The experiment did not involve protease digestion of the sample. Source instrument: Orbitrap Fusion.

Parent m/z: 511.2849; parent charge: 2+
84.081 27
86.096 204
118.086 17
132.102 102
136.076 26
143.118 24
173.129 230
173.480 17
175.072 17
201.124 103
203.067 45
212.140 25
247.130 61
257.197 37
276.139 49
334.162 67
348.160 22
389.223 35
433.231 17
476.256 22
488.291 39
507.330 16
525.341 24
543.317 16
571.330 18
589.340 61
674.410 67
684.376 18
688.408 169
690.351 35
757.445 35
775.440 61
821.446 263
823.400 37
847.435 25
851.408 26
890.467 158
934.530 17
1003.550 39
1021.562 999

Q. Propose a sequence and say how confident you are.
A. SLM(+15.99)KLVSDL - 0.99

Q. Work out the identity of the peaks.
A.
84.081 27 imm(K-NH3)
86.096 204 imm(L/I)
118.086 17 ?
132.102 102 y1
136.076 26 ?
143.118 24 ?
173.129 230 a2
173.480 17 ?
175.072 17 internal SD-CO
201.124 103 b2
203.067 45 internal SD
212.140 25 ?
247.130 61 y2
257.197 37 ?
276.139 49 internal M(+15.99)K
334.162 67 y3
348.160 22 b3
389.223 35 internal LM(+15.99)K
433.231 17 y4
476.256 22 b4
488.291 39 internal M(+15.99)KLV
507.330 16 ?
525.341 24 b5-CH4SO
543.317 16 ?
571.330 18 b5-H2O
589.340 61 b5
674.410 67 y6
684.376 18 ?
688.408 169 b6
690.351 35 ?
757.445 35 y7-CH4SO
775.440 61 b7
821.446 263 y7
823.400 37 ?
847.435 25 ?
851.408 26 ?
890.467 158 b8
934.530 17 y8
1003.550 39 ?
1021.562 999 prec